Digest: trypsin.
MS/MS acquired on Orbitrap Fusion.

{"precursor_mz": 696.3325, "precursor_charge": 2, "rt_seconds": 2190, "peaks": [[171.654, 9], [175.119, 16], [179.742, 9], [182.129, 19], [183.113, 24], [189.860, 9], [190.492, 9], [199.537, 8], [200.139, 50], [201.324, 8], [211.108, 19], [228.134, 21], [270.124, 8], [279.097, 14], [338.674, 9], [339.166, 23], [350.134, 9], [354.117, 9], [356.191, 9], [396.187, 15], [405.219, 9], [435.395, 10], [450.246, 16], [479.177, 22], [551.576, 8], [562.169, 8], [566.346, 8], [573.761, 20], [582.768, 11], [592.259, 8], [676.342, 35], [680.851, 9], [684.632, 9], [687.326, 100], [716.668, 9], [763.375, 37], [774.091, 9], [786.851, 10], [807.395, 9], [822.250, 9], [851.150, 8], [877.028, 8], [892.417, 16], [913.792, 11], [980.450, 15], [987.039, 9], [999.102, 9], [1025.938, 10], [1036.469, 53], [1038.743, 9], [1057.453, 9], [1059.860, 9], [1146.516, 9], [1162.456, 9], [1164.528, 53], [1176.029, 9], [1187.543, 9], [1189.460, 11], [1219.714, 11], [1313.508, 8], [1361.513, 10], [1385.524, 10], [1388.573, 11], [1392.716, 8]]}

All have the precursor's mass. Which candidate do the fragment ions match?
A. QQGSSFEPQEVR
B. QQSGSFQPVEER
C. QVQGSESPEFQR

Answer: C (QVQGSESPEFQR). Ion matches (b and y): 1 for A, 1 for B and 10 for C.

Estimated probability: 99%
Annotated peaks: y1 = 175.119, a2 = 200.139, b2-NH3 = 211.108, b2 = 228.134, b3-NH3 = 339.166, b3 = 356.191, b4-NH3 = 396.187, y3 = 450.246, y10-H2O 2+ = 573.761, y10 2+ = 582.768, y5 = 676.342, prec-H2O 2+ = 687.326, y6 = 763.375, y7 = 892.417, y9 = 1036.469, y10-H2O = 1146.516, y10 = 1164.528